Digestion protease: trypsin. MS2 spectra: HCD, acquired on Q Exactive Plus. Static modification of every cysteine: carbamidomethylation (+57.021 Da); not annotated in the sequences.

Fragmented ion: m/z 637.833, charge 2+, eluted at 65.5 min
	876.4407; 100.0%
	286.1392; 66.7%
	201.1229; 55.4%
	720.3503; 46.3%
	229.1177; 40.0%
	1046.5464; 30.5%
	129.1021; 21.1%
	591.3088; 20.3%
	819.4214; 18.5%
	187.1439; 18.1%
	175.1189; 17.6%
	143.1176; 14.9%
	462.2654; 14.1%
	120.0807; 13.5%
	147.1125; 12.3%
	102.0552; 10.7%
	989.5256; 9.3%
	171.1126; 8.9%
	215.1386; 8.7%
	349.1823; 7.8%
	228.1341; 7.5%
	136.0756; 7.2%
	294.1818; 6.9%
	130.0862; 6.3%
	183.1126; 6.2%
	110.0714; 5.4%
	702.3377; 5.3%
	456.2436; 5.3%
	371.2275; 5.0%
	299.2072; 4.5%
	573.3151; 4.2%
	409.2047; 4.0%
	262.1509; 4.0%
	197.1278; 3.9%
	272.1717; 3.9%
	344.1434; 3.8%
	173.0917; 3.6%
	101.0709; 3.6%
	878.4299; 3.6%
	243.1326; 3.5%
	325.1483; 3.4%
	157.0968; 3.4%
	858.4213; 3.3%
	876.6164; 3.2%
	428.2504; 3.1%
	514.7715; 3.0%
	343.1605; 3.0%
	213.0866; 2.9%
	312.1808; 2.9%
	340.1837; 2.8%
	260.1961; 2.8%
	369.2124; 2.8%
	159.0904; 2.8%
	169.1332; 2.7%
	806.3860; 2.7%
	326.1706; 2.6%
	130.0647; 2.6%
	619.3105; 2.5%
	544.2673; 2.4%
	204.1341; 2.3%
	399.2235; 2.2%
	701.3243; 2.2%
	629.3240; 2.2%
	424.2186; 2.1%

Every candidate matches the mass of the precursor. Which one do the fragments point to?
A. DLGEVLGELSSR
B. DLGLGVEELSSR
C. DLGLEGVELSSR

B, sequence DLGLGVEELSSR. Matched b and y fragment ions: 9 for A, 14 for B and 11 for C.

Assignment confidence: 0.99
Explained peaks: y(1)+ +R 175.12; y(2)+ +S 262.15; y(3)+ +S 349.18; y(4)+ +L 462.27; y(5)+ +E 591.31; y(6)+ +E 720.35; y(7)+ +V 819.42; y(8)+ +G 876.44; y(9)+ +L 989.53; y(10)+ +G 1046.55; b(2)+ +DL 229.12; b(3)+ +G 286.14; b(4)+ +L 399.22; b(5)+ +G 456.24; y(6)-H2O+ 702.34; y(10)-H2O++ 514.77; a(2)+ 201.12; a(4)+ 371.23; a(5)+ 428.25; p-NH3++ 629.32; internal-GV-CO 129.10; internal-LG-CO 143.12; internal-GV 157.10; internal-LG 171.11; internal-EL-CO 215.14; internal-GLG 228.13; internal-EL 243.13; Imm-E 102.06